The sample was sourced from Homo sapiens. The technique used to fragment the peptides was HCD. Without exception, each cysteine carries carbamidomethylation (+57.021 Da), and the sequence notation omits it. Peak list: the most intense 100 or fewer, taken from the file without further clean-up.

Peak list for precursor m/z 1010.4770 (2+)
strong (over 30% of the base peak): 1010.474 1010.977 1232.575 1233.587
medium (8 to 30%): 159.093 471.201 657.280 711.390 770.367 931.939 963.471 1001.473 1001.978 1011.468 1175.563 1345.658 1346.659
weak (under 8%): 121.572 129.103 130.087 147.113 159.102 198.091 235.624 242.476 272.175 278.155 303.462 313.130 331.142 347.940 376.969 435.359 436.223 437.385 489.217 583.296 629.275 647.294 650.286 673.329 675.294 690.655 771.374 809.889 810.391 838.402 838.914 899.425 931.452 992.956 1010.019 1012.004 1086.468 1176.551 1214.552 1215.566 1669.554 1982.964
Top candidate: GTWGSWIGPDHDKFSAMK
Reliability: confident, 99%
Also possible: none in contention
Calculated monoisotopic mass: 2018.9309 Da; Matched intensity: 84%; Neutral mass: 2018.939 Da
Explained peaks:
- 129.103: y(1)-H2O
- 130.087: y(1)-NH3
- 147.113: y(1)
- 159.093: Imm-W
- 278.155: y(2)
- 313.130: int WGS-H2O
- 331.142: int WGS
- 436.223: y(4)
- 471.201: b(5)-H2O
- 489.217: b(5)
- 583.296: y(5)
- 647.294: a(6)
- 657.280: b(6)-H2O
- 673.329: y(12) 2+
- 675.294: b(6)
- 711.390: y(6)
- 770.367: b(7)-H2O
- 771.374: b(7)-H2O isotope
- 809.889: y(14) 2+
- 810.391: y(14) 2+ isotope
- 838.402: y(15) 2+
- 931.452: y(16) 2+
- 963.471: y(8)
- 1001.473: precursor-H2O 2+
- 1001.978: precursor-H2O 2+ isotope
- 1010.474: precursor 2+
- 1010.977: precursor 2+ isotope
- 1175.563: y(10)
- 1176.551: b(11)-H2O
- 1214.552: y(11)-H2O
- 1215.566: y(11)-NH3
- 1232.575: y(11)
- 1233.587: y(11) isotope
- 1345.658: y(12)
- 1346.659: y(12) isotope